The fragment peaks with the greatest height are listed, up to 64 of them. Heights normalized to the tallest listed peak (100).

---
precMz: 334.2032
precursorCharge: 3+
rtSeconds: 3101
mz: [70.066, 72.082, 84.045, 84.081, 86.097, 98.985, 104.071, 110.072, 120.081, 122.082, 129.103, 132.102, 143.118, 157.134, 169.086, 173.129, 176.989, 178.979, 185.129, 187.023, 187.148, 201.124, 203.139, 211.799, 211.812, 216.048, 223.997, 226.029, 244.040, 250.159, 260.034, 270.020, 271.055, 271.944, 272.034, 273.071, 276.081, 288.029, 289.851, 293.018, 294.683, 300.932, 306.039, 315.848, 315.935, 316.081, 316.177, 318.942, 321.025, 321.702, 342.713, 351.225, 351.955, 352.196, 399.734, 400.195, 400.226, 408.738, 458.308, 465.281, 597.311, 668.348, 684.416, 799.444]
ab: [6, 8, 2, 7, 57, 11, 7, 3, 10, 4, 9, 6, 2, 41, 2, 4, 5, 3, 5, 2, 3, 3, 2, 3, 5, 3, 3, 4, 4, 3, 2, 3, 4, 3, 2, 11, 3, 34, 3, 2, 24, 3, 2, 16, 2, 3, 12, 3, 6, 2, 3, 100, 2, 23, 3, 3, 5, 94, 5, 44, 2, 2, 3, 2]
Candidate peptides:
1. ALDSRVRAL (prob. 99%)
Molecular formula: C42H77N15O13
Precursor error: +5.2 ppm
Share of listed intensity explained: 57%
Bond coverage: 6 of 8
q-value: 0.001
Taxon: Homo sapiens
Residues whose order the peaks leave open: S4-R5, V6-R7
Peak annotations:
* 132.102 = y1+
* 203.139 = y2+
* 458.308 = y4+
* 351.225 = y6++
* 408.738 = y7++
* 465.281 = y8++
* 185.129 = b2+
* 399.734 = b7++
* 684.416 = y6-NH3+
* 342.713 = y6-NH3++
* 799.444 = y7-NH3+
* 400.226 = y7-NH3++
* 157.134 = a2+
* 72.082 = V immonium
* 86.097 = L/I immonium

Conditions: This sample is of Homo sapiens origin. HLA-I complexes immunoprecipitated with cross-linked W6/32 antibody from 10^8 cells, C18 desalting, iRT spike-in; Easy-nLC 1200 with 450 mm C18 column, 120 min gradient, Q Exactive HF-X, DDA Top20 and DIA. Experimental condition: strain: HAP1; material: cultured cells; extract: HLA class I immunopeptides (W6/32 immunoprecipitation). Undigested sample; no protease applied. The fragments were produced by HCD.